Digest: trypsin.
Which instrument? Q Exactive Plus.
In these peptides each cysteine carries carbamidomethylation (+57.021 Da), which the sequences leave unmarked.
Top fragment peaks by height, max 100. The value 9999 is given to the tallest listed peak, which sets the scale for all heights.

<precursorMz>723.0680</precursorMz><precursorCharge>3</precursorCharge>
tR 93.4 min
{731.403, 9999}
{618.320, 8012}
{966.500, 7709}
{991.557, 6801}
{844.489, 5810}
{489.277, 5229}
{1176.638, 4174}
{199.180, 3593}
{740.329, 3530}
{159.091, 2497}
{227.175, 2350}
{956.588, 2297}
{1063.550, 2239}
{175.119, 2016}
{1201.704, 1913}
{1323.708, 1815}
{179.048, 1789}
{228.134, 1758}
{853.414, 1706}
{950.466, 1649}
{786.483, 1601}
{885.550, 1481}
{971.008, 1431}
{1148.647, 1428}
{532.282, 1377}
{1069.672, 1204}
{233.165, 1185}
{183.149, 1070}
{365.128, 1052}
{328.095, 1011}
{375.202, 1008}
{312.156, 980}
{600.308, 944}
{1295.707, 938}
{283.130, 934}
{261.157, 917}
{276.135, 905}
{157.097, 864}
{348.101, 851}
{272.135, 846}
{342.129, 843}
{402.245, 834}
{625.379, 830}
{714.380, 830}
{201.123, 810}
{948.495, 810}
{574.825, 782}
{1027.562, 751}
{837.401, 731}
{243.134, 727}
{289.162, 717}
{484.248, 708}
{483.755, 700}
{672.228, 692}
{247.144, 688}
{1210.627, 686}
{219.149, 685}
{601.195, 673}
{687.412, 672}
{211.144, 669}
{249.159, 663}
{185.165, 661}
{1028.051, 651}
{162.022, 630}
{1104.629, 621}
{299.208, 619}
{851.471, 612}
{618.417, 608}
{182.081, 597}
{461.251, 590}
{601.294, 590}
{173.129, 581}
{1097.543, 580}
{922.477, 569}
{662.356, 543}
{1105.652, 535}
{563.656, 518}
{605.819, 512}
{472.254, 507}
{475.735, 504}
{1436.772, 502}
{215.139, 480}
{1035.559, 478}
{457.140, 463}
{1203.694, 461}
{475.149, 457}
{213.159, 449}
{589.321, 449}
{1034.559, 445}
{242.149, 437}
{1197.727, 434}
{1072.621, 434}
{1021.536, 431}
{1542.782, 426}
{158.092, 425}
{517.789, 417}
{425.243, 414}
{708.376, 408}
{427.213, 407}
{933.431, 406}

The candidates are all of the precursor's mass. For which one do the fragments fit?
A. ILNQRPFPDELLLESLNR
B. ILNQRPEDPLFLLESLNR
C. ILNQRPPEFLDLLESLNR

B

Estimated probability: 0.99
Fragment ions:
y1	175.119
y2	289.162
y3	402.245
y4	489.277
y5	618.320
y6	731.403
y7	844.489
y8	991.557
y10	1201.704
y16++	971.008
y17++	1027.562
b2	227.175
b5	625.379
b7	851.471
b8	966.500
b8++	483.755
b9	1063.550
b9++	532.282
b10	1176.638
b11	1323.708
b11++	662.356
y1-NH3	158.092
y2-NH3	272.135
y4-NH3	472.254
y5-H2O	600.308
y5-NH3	601.294
y6-NH3	714.380
b8-H2O	948.495
a2	199.180
a9	1035.559
a10	1148.647
a11	1295.707
internal SL-CO	173.129
internal PL-CO	183.149
internal SL	201.123
internal PL	211.144
internal LE-CO	215.139
internal LN	228.134
internal LF-CO	233.165
internal LE	243.134
internal LF	261.157
internal PED	342.129